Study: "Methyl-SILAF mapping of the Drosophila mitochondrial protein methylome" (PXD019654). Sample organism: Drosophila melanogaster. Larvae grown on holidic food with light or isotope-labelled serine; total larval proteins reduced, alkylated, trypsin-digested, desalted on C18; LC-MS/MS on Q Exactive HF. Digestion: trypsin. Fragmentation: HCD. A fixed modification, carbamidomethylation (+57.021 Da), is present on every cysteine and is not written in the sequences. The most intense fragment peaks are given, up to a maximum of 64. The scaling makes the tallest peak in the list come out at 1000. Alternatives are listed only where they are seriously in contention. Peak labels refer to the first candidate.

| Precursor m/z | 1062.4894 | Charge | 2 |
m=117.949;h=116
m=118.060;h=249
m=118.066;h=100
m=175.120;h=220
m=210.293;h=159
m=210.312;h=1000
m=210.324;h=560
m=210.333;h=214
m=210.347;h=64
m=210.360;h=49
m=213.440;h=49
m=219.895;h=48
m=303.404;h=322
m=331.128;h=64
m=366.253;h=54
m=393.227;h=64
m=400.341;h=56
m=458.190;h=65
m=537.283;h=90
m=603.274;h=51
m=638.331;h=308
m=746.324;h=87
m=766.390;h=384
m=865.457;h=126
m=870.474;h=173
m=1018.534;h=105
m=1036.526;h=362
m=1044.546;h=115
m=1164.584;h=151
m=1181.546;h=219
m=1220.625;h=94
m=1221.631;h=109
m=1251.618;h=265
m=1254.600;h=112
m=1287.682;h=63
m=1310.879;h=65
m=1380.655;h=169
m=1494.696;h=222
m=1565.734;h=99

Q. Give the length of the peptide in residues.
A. Its length is 20 residues.

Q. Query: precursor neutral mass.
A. First m/z − 1.00728, then × 2: 2122.964 Da.

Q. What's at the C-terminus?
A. R, arginine.

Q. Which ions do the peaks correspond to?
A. 175.120 is y1+ | 393.227 is y3+ | 537.283 is y5+ | 638.331 is y6+ | 766.390 is y7+ | 865.457 is y8+ | 1036.526 is y10+ | 1164.584 is y11+ | 1251.618 is y12+ | 1380.655 is y13+ | 1494.696 is y14+ | 1565.734 is y15+ | 458.190 is b4+ | 331.128 is NDT internal

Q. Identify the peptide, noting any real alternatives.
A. {"LDNDTANESQGNVQTGSAFR": "confident, 99%"}